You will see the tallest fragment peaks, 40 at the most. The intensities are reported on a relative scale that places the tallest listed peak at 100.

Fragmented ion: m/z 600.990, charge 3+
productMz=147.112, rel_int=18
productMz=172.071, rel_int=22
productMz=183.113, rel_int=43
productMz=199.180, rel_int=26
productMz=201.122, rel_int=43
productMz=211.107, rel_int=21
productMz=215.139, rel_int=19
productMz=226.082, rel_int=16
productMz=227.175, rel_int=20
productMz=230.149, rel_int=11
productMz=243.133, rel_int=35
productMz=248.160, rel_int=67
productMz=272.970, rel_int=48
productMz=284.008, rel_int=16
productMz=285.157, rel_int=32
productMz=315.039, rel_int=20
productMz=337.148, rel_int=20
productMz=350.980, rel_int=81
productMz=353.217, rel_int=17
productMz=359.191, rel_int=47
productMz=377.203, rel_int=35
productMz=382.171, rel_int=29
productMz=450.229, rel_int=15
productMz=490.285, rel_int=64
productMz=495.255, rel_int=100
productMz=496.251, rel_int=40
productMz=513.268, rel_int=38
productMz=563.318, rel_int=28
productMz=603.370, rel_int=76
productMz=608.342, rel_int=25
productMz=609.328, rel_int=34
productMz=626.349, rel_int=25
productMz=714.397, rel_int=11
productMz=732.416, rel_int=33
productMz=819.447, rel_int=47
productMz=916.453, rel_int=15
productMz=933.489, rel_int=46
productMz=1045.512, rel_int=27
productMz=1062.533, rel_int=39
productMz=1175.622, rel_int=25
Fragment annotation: y1 +K = 147.112, y2 +T = 248.160, y3 +E = 377.203, y4 +L = 490.285, y5 +L = 603.370, y6 +Q[Deamidated] = 732.416, y7 +S = 819.447, y8 +N = 933.489, y9 +E = 1062.533, y10 +L = 1175.622, b5 = 513.268, b6 +L = 626.349, y2-18 = 230.149, y3-18 = 359.191, y6-18 = 714.397, y8-17 = 916.453, y9-17 = 1045.512, b2-18 = 211.107, b4-18 = 382.171, b5-18 = 495.255, b6-18 = 608.342, b6-17 = 609.328, a2 = 201.122, internal GN = 172.071, internal LL-28 = 199.180, internal LE-28 = 215.139, internal LL = 227.175, internal LE = 243.133, internal GNL = 285.157
Proposed sequence: EVGNLLLENSQ[Deamidated]LLETK
Confidence in the match: 99%
Runners-up: nothing close
Modified residues: deamidation on Q11 | Monoisotopic mass: 1799.9517 Da | Share of listed intensity explained: 75% | Backbone bonds with an ion: 11 of 15 | From protein: C-Jun-amino-terminal kinase-interacting protein 3 (MAPK8IP3, Q9UPT6) | Species: Homo sapiens | Precursor neutral mass: 1799.948 Da | Residues the ladder does not order: E1-L5

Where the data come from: Organism(s): Homo sapiens. Digest: trypsin. The data were collected using HCD fragmentation.